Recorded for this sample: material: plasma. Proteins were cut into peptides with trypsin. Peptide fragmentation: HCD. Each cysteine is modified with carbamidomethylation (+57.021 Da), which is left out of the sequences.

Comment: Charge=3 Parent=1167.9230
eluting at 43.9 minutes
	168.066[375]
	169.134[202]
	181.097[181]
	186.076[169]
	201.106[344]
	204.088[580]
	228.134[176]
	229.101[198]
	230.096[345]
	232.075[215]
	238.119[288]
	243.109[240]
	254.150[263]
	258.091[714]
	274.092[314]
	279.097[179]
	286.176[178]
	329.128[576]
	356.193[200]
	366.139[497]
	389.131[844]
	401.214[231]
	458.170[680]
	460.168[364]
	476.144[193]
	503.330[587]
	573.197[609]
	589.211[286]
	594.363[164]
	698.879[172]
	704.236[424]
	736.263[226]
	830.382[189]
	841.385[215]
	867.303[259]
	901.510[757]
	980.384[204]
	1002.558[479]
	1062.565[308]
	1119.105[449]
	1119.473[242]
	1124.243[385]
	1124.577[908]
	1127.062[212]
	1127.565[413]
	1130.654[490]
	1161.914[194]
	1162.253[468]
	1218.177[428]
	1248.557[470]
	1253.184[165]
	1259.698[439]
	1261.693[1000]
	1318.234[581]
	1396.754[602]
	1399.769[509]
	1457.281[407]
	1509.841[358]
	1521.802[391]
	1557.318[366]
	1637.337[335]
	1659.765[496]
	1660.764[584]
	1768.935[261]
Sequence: MPCAEDYLSVVLNQLCVLHEKTPVSDRVTK
How sure: 0.99
PTMs: only the fixed ones | Elemental formula: C151H249N41O48S3 | Calculated monoisotopic mass: 3500.7466 Da | Backbone bonds with an ion: 19 of 29 | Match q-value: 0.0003 | Measured neutral mass: 3500.747 Da | Stretches of unproven order: N13-L15, C16-V17, P23-D26, R27-K30
Marked peaks: a2 = 201.11; int. LN = 228.13; b2 = 229.10; int. PC-CO = 230.10; int. CA = 232.08; int. NQ = 243.11; int. PC = 258.09; int. DY = 279.10; int. SVV = 286.18; int. PCA = 329.13; int. LNQ = 356.19; b3 = 389.13; int. PCAE = 458.17; b4 = 460.17; int. CAED = 476.14; y4 = 503.33; int. PCAED = 573.20; b5 = 589.21; y12^2 = 698.88; b6 = 704.24; int. PCAEDY = 736.26; b7 = 867.30; y8 = 901.51; b8 = 980.38; y9 = 1002.56; y18^2 = 1062.57; y19^2 = 1119.11; y29^3 = 1124.24; y29^3 iso1 = 1124.58; y10 = 1130.65; precursor-H2O^3 = 1161.91; precursor-NH3^3 = 1162.25; y21^2 = 1218.18; y22-NH3^2 = 1253.18; y11 = 1259.70; y22^2 = 1261.69; y23^2 = 1318.23; y12 = 1396.75; y24^2 = 1399.77; y25^2 = 1457.28; y13 = 1509.84; y26^2 = 1521.80; y27^2 = 1557.32; y28^2 = 1637.34; y15 = 1768.94
Likely co-fragmented peptide: ECVGFEAVQEVPVGLVQPASATLYDYYNPER/3 at m/z 1167.56, with y3 = 401.21; y6 = 841.39; y8 = 1119.47; b11 = 1248.56; y14 = 1659.77